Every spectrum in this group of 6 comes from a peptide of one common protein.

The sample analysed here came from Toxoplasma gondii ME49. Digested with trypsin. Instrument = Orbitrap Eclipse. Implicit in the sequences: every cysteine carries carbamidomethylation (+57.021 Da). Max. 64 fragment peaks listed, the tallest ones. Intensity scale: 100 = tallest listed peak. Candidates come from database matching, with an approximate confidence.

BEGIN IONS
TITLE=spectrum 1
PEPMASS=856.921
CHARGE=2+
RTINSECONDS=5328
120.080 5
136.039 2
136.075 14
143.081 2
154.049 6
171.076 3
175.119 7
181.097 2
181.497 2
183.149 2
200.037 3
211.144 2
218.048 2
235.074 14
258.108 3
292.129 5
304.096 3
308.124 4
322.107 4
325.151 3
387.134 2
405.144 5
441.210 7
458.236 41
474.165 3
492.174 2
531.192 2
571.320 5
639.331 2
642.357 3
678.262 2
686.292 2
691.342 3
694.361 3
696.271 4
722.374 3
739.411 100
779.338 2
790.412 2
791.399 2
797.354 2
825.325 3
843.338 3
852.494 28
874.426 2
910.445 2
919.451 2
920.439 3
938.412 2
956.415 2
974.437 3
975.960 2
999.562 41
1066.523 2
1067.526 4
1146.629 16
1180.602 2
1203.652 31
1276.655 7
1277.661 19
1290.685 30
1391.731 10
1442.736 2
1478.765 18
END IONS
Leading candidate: SM(ox)STSGFFLPALPGER (near certain, 99%)
Explained peaks:
m/z 120.080: imm. F
m/z 171.076: b2-CH4SO
m/z 175.119: y1
m/z 183.149: int. LP-CO
m/z 211.144: int. LP
m/z 235.074: b2
m/z 258.108: b3-CH4SO
m/z 292.129: int. SGF
m/z 304.096: b3-H2O
m/z 322.107: b3
m/z 405.144: b4-H2O
m/z 441.210: y4-NH3
m/z 458.236: y4
m/z 492.174: b5-H2O
m/z 571.320: y5
m/z 642.357: y6
m/z 696.271: b7-H2O
m/z 739.411: y7
m/z 843.338: b8-H2O
m/z 852.494: y8
m/z 956.415: b9-H2O
m/z 974.437: b9
m/z 999.562: y9
m/z 1146.629: y10
m/z 1203.652: y11
m/z 1290.685: y12
m/z 1391.731: y13
m/z 1478.765: y14

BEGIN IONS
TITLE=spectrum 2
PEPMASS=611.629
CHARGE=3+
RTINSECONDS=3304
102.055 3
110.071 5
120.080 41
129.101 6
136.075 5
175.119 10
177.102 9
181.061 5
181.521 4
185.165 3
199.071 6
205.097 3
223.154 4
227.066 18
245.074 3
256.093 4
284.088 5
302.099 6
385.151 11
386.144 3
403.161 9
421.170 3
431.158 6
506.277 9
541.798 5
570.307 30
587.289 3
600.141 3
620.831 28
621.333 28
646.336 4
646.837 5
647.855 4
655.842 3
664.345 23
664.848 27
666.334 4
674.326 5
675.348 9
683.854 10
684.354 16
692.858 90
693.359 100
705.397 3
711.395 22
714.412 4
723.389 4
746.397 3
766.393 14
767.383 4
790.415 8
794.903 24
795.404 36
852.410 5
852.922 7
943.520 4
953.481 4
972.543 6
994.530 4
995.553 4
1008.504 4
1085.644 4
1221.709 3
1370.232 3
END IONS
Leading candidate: EDGFGSTGASGRPPWVGR (near certain, 99%)
Explained peaks:
m/z 102.055: a1
m/z 120.080: imm. F
m/z 175.119: y1
m/z 177.102: int. GF-CO
m/z 205.097: int. GF
m/z 227.066: b2-H2O
m/z 245.074: b2
m/z 284.088: b3-H2O
m/z 302.099: b3
m/z 431.158: b4-H2O
m/z 506.277: y9²⁺
m/z 541.798: y10²⁺
m/z 570.307: y11²⁺
m/z 620.831: y12²⁺
m/z 621.333: y12²⁺ iso1
m/z 655.842: y13-NH3²⁺
m/z 664.345: y13²⁺
m/z 664.848: y13²⁺ iso1
m/z 683.854: y14-H2O²⁺
m/z 684.354: y14-H2O²⁺ iso1
m/z 692.858: y14²⁺
m/z 693.359: y14²⁺ iso1
m/z 711.395: y6
m/z 766.393: y15²⁺
m/z 794.903: y16²⁺
m/z 795.404: y16²⁺ iso1
m/z 852.410: y17²⁺
m/z 994.530: y9-NH3

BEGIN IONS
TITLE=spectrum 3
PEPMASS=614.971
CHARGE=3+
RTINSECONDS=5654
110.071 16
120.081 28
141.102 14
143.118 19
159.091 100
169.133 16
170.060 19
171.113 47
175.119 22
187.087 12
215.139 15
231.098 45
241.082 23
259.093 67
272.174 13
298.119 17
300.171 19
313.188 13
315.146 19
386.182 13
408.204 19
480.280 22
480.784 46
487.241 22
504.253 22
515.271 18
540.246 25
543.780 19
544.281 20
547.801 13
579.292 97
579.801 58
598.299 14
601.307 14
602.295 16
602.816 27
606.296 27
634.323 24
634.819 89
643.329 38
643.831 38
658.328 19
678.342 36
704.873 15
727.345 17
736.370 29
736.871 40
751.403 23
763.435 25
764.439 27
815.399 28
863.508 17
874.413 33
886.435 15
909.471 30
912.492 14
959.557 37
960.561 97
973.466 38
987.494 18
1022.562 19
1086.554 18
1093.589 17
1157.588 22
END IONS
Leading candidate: EELWQALSAHVAM(ox)WR (near certain, 99%)
Explained peaks:
m/z 110.071: imm. H
m/z 143.118: int. VA-CO
m/z 159.091: imm. W
m/z 171.113: int. VA
m/z 175.119: y1
m/z 231.098: a2
m/z 241.082: b2-H2O
m/z 259.093: b2
m/z 272.174: int. LW-CO
m/z 300.171: int. LW
m/z 313.188: int. QAL
m/z 315.146: int. WQ
m/z 386.182: int. WQA
m/z 408.204: y6²⁺
m/z 487.241: y8²⁺
m/z 515.271: y4-CH4SO
m/z 540.246: b4-H2O
m/z 543.780: y9²⁺
m/z 544.281: y9²⁺ iso1
m/z 579.292: y10²⁺
m/z 634.323: y11-H2O²⁺
m/z 634.819: y11-NH3²⁺
m/z 643.329: y11²⁺
m/z 643.831: y11²⁺ iso1
m/z 678.342: y5
m/z 736.370: y12²⁺
m/z 736.871: y12²⁺ iso1
m/z 751.403: y6-CH4SO
m/z 815.399: y6
m/z 886.435: y7
m/z 909.471: y8-CH4SO
m/z 973.466: y8
m/z 1022.562: y9-CH4SO
m/z 1086.554: y9
m/z 1093.589: y10-CH4SO
m/z 1157.588: y10

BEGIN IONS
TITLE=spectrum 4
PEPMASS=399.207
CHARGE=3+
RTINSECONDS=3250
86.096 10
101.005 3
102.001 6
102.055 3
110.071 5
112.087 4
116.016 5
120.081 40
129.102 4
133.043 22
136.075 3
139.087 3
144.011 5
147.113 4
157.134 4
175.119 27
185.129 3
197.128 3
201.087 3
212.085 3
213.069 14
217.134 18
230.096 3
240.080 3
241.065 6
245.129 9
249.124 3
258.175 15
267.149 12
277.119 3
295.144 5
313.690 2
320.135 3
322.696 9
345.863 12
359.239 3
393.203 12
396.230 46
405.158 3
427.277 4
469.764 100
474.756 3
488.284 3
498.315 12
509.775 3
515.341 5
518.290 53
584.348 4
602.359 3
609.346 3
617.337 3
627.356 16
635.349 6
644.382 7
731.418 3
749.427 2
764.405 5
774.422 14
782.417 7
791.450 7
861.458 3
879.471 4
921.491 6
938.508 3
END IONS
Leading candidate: CPFFEALRR (near certain, 99%)
Explained peaks:
m/z 86.096: imm. L/I
m/z 102.055: imm. E
m/z 112.087: imm. R-NH3
m/z 120.081: imm. F
m/z 133.043: a1
m/z 157.134: int. AL-CO
m/z 175.119: y1
m/z 185.129: int. AL
m/z 201.087: int. EA
m/z 217.134: int. PF-CO
m/z 230.096: a2
m/z 240.080: b2-H2O
m/z 245.129: int. PF
m/z 249.124: int. FE-CO
m/z 258.175: y4²⁺
m/z 267.149: int. FF-CO
m/z 277.119: int. FE
m/z 295.144: int. FF
m/z 313.690: y5-H2O²⁺
m/z 322.696: y5²⁺
m/z 345.863: y8³⁺
m/z 393.203: precursor-H2O³⁺
m/z 396.230: y6²⁺
m/z 405.158: b3
m/z 427.277: y3-NH3
m/z 469.764: y7²⁺
m/z 498.315: y4-NH3
m/z 509.775: y8-NH3²⁺
m/z 515.341: y4
m/z 518.290: y8²⁺
m/z 627.356: y5-NH3
m/z 644.382: y5
m/z 774.422: y6-NH3
m/z 791.450: y6
m/z 921.491: y7-NH3

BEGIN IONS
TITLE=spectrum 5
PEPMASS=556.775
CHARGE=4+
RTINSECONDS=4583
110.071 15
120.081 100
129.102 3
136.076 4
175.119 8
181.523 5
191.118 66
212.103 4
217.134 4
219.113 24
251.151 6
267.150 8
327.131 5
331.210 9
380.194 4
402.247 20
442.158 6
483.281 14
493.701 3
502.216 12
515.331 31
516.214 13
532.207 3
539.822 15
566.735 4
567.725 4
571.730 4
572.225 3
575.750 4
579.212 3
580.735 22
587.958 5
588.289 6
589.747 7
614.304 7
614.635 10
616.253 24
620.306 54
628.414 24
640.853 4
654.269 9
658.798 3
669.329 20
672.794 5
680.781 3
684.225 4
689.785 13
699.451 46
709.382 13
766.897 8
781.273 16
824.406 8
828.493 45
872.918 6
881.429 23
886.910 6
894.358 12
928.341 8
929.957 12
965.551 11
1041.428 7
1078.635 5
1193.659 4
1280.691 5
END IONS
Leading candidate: AFFPNDDHSDLHEAILAGVR (near certain, 99%)
Explained peaks:
m/z 110.071: imm. H
m/z 120.081: imm. F
m/z 175.119: y1
m/z 191.118: a2
m/z 212.103: int. PN
m/z 219.113: b2
m/z 251.151: int. LH
m/z 327.131: int. PND
m/z 331.210: y3
m/z 380.194: int. LHE
m/z 402.247: y4
m/z 442.158: int. PNDD
m/z 483.281: y9²⁺
m/z 515.331: y5
m/z 516.214: b9²⁺
m/z 539.822: y10²⁺
m/z 579.212: int. PNDDH
m/z 587.958: y16³⁺
m/z 588.289: y16³⁺ iso1
m/z 620.306: y17³⁺
m/z 628.414: y6
m/z 640.853: y12²⁺
m/z 669.329: y18³⁺
m/z 699.451: y7
m/z 709.382: y13²⁺
m/z 766.897: y14²⁺
m/z 824.406: y15²⁺
m/z 828.493: y8
m/z 872.918: y16-NH3²⁺
m/z 881.429: y16²⁺
m/z 929.957: y17²⁺
m/z 965.551: y9
m/z 1078.635: y10
m/z 1193.659: y11
m/z 1280.691: y12

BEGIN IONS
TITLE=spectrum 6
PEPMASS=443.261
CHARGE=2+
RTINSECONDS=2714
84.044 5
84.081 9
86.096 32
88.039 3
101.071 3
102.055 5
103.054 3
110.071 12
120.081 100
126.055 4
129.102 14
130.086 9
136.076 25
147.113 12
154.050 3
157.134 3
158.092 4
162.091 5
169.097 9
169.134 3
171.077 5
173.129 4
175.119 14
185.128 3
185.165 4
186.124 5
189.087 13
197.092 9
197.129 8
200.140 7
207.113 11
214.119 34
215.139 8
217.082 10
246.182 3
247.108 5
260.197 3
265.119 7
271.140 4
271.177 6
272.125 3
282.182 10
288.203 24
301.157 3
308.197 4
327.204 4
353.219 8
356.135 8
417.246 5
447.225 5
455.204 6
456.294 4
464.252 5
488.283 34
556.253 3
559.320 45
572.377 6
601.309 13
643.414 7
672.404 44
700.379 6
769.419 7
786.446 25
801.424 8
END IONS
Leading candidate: VNLAAELR (near certain, 99%)
Explained peaks:
m/z 84.044: imm. E-H2O
m/z 86.096: imm. L/I
m/z 102.055: imm. E
m/z 157.134: int. LA-CO
m/z 158.092: y1-NH3
m/z 175.119: y1
m/z 185.128: int. LA
m/z 186.124: a2
m/z 197.092: b2-NH3
m/z 214.119: b2
m/z 271.177: y2-NH3
m/z 272.125: int. AAE
m/z 288.203: y2
m/z 327.204: b3
m/z 417.246: y3
m/z 488.283: y4
m/z 559.320: y5
m/z 672.404: y6
m/z 769.419: y7-NH3
m/z 786.446: y7

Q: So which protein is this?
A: Arginine decarboxylase (TGME49_280700, A0A125YK43).

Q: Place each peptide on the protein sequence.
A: SMSTSGFFLPALPGER (34-49), EDGFGSTGASGRPPWVGR (130-147), EELWQALSAHVAMWR (207-221), VNLAAELR (305-312), AFFPNDDHSDLHEAILAGVR (435-454), CPFFEALRR (459-467).

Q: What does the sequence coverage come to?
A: 86 of the 1225 residues, or 7%.